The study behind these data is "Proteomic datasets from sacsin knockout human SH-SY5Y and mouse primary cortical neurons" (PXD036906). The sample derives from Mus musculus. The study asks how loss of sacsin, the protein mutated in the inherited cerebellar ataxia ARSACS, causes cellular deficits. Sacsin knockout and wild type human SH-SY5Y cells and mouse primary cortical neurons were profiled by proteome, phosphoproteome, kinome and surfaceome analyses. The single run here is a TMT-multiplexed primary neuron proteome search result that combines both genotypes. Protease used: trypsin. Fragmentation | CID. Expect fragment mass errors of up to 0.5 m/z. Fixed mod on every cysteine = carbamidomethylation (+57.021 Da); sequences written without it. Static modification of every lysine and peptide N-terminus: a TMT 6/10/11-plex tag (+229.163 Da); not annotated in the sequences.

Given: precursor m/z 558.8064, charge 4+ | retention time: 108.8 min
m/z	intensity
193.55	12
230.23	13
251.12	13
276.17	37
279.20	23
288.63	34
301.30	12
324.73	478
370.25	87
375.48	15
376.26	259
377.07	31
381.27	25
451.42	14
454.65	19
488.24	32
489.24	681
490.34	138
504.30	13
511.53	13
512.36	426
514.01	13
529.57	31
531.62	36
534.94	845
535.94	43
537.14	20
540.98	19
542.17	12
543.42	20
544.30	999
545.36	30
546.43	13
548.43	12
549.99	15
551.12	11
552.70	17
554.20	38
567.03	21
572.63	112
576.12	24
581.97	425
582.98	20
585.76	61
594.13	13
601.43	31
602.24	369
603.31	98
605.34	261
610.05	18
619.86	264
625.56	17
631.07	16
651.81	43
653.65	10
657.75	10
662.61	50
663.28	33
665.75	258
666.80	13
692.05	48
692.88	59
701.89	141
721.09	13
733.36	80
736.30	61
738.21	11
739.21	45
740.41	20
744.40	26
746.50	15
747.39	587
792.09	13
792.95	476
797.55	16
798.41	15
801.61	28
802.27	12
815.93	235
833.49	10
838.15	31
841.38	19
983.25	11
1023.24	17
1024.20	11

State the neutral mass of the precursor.
2231.196 Da. Working: subtract the proton mass 1.00728 from the m/z, then multiply by 4.

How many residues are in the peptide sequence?
13 residues long.

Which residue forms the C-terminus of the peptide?
Lysine (K).

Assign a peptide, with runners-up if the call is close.
RFDLFDFCYHLLK
Certainty: 0.99
Could also be: nothing close

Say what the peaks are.
324.73: b3(2+), 370.25: y4(2+), 376.26: y1, 377.07: y1 isotope, 381.27: b4(2+), 489.24: y2, 490.34: y2 isotope, 512.36: b6(2+), 531.62: y6(2+), 544.30: b10(3+), 581.97: b11(3+), 585.76: b7(2+), 602.24: y3, 603.31: y3 isotope, 605.34: y7(2+), 619.86: b12(3+), 665.75: b8(2+), 733.36: a4, 736.30: y9(2+), 744.40: b4-NH3, 747.39: b9(2+), 792.95: y10(2+), 815.93: b10(2+)

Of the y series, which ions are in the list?
y1, y2, y3, y4, y6, y7, y9 and y10.